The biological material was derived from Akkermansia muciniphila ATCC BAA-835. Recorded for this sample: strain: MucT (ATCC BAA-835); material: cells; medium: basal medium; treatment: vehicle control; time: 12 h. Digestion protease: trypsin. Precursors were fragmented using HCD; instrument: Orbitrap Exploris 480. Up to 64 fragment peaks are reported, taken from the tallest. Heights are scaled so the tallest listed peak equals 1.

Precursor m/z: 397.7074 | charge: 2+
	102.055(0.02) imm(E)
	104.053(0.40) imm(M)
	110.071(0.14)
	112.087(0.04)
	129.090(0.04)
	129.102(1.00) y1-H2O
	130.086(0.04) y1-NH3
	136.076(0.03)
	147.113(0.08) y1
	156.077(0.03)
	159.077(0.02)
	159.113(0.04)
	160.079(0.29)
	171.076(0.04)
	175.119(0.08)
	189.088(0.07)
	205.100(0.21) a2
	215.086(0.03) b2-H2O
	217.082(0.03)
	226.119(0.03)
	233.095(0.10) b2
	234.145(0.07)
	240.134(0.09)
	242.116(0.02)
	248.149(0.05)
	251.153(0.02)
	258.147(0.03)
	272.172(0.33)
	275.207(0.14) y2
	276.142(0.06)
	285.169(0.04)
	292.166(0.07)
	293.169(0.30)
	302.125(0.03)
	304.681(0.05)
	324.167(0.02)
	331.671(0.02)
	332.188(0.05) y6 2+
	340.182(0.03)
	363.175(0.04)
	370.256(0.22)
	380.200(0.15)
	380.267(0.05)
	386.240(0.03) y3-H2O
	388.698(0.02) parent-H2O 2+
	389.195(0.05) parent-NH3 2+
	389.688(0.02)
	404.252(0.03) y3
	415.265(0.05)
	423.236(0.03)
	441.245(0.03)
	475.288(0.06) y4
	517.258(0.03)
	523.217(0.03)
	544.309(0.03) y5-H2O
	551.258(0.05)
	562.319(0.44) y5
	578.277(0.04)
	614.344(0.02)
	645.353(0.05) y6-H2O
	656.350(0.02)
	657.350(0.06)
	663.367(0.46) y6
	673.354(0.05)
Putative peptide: MTSAEKK
Reliability: 0.99
Modified residues: none | Formula: C32H59N9O12S | Calculated mass: 793.4004 Da | Error: -0.2 ppm | Matched intensity: 52% | Bonds covered: 6 of 6 | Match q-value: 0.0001 | Observed mass: 793.400 Da